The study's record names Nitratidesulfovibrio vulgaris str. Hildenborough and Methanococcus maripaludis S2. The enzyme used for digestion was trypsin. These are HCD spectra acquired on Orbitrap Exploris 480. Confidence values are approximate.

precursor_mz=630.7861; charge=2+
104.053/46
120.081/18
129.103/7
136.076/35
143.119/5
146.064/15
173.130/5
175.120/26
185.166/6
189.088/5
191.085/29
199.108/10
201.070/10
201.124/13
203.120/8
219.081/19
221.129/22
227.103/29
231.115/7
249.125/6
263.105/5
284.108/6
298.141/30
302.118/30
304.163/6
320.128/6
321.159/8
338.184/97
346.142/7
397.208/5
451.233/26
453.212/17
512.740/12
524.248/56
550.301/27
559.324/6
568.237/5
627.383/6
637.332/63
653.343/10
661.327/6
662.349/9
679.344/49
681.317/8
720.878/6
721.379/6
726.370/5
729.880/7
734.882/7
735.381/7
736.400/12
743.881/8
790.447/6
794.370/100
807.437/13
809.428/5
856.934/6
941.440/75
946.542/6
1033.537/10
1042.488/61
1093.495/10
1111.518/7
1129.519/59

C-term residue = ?
It is arginine (R).

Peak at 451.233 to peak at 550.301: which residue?
Peak-to-peak difference 99.068; matches valine (V), residue mass 99.068.

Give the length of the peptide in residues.
10 residues.

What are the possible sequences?
MSTFDEVFER (confident)

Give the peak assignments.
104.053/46 immonium M
120.081/18 immonium F
129.103/7 none
136.076/35 none
143.119/5 none
146.064/15 none
173.130/5 none
175.120/26 y1
185.166/6 none
189.088/5 internal ST
191.085/29 a2
199.108/10 none
201.070/10 b2-18
201.124/13 none
203.120/8 none
219.081/19 b2
221.129/22 internal TF-28
227.103/29 none
231.115/7 internal TF-18
249.125/6 internal TF
263.105/5 internal FD
284.108/6 none
298.141/30 none
302.118/30 b3-18
304.163/6 y2
320.128/6 b3
321.159/8 none
338.184/97 none
346.142/7 none
397.208/5 none
451.233/26 y3
453.212/17 none
512.740/12 y8-18^2
524.248/56 none
550.301/27 y4
559.324/6 none
568.237/5 none
627.383/6 none
637.332/63 none
653.343/10 none
661.327/6 y5-18
662.349/9 none
679.344/49 y5
681.317/8 none
720.878/6 none
721.379/6 none
726.370/5 none
729.880/7 none
734.882/7 none
735.381/7 none
736.400/12 none
743.881/8 none
790.447/6 none
794.370/100 y6
807.437/13 none
809.428/5 none
856.934/6 none
941.440/75 y7
946.542/6 none
1033.537/10 none
1042.488/61 y8
1093.495/10 none
1111.518/7 y9-18
1129.519/59 y9
Likely interfering peptide: EVSDHLKVTLNSYPEAVIADYR, 4+, precursor 630.58. Ions: y2 at 338.184; y3 at 453.212; y4 at 524.248; b5 at 568.237; y5 at 637.332; y6 at 736.400; y7 at 807.437; y9 at 1033.537